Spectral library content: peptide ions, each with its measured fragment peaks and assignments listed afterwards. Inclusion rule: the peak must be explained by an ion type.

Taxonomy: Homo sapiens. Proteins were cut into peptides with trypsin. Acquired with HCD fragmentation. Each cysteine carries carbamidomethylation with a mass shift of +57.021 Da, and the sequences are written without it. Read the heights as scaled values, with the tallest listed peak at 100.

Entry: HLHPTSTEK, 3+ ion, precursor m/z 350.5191
<pre>
102.06/19 immonium E
110.07/97 immonium H
129.10/63 y1-H2O
130.09/49 y1-NH3
147.11/51 y1
171.11/11 PT-CO internal
194.61/10 b3^2
199.11/9 PT internal
223.16/14 a2
251.15/48 b2
258.15/11 y2-H2O
276.16/9 y2
284.66/8 b5-H2O^2
293.66/11 b5^2
331.67/24 y6^2
344.52/12 precursor-H2O^3
370.20/100 b3-H2O
378.69/11 b7-H2O^2
388.21/22 b3
464.24/18 y4
565.29/33 y5
662.34/13 y6
</pre>
Reliability: confident, 99%